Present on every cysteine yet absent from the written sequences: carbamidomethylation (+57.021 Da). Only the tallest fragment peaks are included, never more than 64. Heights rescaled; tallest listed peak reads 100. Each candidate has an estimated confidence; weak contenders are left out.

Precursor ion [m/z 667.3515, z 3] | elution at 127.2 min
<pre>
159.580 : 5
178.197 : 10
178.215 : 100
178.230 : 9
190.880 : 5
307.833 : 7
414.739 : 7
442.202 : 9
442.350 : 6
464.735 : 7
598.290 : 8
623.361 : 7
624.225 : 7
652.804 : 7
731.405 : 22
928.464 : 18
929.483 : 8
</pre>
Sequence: KADVGFLPPFPTLDPEEK, about even, 60%
Observed mass: 1999.033 Da
Matched peaks:
<pre>
159.580 : 5 = ?
178.197 : 10 = ?
178.215 : 100 = ?
178.230 : 9 = ?
190.880 : 5 = ?
307.833 : 7 = ?
414.739 : 7 = b8++
442.202 : 9 = ?
442.350 : 6 = ?
464.735 : 7 = y8++
598.290 : 8 = ?
623.361 : 7 = ?
624.225 : 7 = ?
652.804 : 7 = ?
731.405 : 22 = b7
928.464 : 18 = y8
929.483 : 8 = ?
</pre>

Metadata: The sample material stems from Macaca mulatta. enzyme=trypsin. Mass spectrometer Orbitrap Fusion Lumos, fragmentation HCD.